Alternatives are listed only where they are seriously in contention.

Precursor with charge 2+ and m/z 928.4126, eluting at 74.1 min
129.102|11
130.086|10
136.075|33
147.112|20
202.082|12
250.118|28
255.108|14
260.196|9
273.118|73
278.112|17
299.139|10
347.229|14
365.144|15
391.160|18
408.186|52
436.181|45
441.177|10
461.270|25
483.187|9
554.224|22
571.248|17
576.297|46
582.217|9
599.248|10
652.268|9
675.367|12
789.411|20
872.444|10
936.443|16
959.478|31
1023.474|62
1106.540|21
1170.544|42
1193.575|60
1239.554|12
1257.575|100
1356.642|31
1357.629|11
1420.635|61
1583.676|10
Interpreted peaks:
1257.575 y11
273.118 b3
1023.474 y9
1420.635 y12
1193.575 y11-CH4SO
408.186 a4
576.297 y5
436.181 b4
1170.544 y10
136.075 imm(Y)
959.478 y9-CH4SO
1356.642 y12-CH4SO
250.118 int(NY-CO)
461.270 y4
1106.540 y10-CH4SO
789.411 y7
147.112 y1
278.112 int(NY)
571.248 a5
936.443 y8
365.144 int(SNY)
347.229 y3
255.108 b3-H2O
202.082 int(SN)
1239.554 y11-H2O
675.367 y6
129.102 y1-H2O
599.248 b5
872.444 y8-CH4SO
130.086 y1-NH3
441.177 int(NYY)
260.196 y2
582.217 b5-NH3
Best match: ASNYYSFSM(+15.99)NVDNSLK
ID confidence: 99%
Competing matches: none found
Formula: C80H118N20O29S | Theoretical neutral mass: 1854.8094 Da | Matched intensity: 92% | Bonds covered: 13 of 15 | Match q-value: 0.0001 | Neutral mass: 1854.811 Da

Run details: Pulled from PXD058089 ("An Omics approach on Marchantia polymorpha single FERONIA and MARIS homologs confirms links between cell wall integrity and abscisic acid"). Organism: Marchantia polymorpha. Conditions of this sample: run type: fraction series; material: thallus with rhizoids; pooled conditions: Tak-1, Tak-2, Mpfer-1, Mpmri-1; extract: strong cation exchange fractionation; fraction: SCX fraction 6. Digestion was done with trypsin. The measurements used Q Exactive Plus as the mass spectrometer and HCD for fragmentation.